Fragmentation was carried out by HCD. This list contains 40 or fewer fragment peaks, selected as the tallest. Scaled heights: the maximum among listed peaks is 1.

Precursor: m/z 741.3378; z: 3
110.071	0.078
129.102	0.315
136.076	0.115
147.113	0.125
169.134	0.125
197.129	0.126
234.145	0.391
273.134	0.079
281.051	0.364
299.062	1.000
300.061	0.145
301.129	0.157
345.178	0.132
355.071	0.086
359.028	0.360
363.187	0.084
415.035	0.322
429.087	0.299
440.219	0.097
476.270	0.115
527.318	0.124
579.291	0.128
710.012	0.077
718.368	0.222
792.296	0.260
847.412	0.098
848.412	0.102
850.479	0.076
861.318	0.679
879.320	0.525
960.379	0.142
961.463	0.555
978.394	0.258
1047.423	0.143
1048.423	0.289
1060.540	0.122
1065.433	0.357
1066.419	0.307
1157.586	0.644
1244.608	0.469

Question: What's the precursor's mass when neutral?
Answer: 2220.992 Da, which is the difference m/z − 1.00728 multiplied by 3.

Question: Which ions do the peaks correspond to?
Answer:
147.113 y1 +K
234.145 y2 +S
363.187 y3 +E
476.270 y4 +I
718.368 y6 +NQ
847.412 y7 +E
961.463 y8 +N
1060.540 y9 +V
1157.586 y10 +P
579.291 y10^2
1244.608 y11 +S
301.129 b2 +HY
792.296 b6
879.320 b7 +S
978.394 b8 +V
1065.433 b9 +S
129.102 y1-H2O
345.178 y3-H2O
861.318 b7-H2O
960.379 b8-H2O
1047.423 b9-H2O
273.134 a2
169.134 int(PV-CO)
197.129 int(PV)
110.071 immonium H
136.076 immonium Y
848.412 y7 iso1

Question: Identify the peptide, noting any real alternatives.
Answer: HYFDDNSVSPVNENQIESK (0.99)

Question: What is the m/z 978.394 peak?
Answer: m/z 978.394 is identified as b8, representing the first 8 residues (HYFDDNSV), charge 1+.

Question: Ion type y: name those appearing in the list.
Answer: y1, y2, y3, y4, y6, y7, y8, y9, y10 and y11.